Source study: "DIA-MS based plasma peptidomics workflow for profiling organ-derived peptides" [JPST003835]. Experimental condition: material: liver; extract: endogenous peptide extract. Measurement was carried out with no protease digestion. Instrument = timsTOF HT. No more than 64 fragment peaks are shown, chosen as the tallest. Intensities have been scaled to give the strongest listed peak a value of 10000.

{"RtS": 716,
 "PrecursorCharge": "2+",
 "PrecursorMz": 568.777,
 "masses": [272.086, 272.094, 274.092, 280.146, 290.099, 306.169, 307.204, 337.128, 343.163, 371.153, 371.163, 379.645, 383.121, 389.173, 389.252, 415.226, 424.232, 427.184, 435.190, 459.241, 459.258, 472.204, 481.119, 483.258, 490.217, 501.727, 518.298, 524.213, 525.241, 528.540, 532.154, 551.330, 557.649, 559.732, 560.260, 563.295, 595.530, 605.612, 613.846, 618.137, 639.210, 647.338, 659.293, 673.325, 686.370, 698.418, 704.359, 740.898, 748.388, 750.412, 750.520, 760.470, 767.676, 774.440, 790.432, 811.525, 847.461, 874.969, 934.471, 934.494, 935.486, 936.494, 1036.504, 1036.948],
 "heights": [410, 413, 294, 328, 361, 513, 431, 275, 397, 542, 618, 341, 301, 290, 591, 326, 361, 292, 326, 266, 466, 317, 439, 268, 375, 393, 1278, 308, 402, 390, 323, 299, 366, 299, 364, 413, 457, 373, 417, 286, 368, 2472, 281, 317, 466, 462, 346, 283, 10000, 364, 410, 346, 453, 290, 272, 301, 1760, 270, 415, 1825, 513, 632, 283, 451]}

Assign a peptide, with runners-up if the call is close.
SDSVTEETLR
Match probability: 99%
Other contenders: none close

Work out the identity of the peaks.
748.388 (y6); 647.338 (y5); 934.494 (y8); 847.461 (y7); 518.298 (y4); 389.252 (y3); 371.153 (b4-H2O); 272.086 (b3-H2O); 490.217 (b5); 560.260 (p-NH3++); 290.099 (b3); 424.232 (y7++); 415.226 (y7-H2O++); 472.204 (b5-H2O); 389.173 (b4); 459.241 (y8-NH3++)

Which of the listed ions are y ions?
y3, y4, y5, y6, y7 and y8.